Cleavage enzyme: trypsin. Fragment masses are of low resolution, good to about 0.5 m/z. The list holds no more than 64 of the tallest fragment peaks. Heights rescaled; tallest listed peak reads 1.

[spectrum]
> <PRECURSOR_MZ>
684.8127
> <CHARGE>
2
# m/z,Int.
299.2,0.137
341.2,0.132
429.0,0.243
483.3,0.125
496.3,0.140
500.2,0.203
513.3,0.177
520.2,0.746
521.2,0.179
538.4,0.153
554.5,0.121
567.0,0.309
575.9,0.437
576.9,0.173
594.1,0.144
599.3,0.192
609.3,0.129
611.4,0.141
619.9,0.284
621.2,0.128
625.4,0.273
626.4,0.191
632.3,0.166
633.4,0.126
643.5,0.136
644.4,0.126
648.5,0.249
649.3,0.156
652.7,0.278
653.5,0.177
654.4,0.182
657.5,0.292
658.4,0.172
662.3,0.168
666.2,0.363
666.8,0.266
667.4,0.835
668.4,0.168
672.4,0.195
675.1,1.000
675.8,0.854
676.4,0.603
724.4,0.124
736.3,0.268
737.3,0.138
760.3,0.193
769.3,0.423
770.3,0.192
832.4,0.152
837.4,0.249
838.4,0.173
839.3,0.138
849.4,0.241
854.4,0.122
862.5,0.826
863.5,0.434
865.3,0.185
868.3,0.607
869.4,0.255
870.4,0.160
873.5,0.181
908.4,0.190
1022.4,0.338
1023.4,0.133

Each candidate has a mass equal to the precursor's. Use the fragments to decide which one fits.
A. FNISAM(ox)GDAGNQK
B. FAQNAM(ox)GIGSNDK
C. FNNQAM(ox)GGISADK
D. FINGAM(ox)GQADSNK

Candidate B: FAQNAM(ox)GIGSNDK. For the b and y ions, the match counts are 4 for A, 9 for B, 3 for C and 3 for D.

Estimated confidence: secure, 99%
Fragment matches:
520.2  y5
521.2  y5 M+1
575.9  y11 2+
611.4  y12 2+
675.8  precursor-H2O 2+
736.3  b7
737.3  b7 M+1
837.4  y8
838.4  y8 M+1
849.4  b8
908.4  y9
1022.4  y10
1023.4  y10 M+1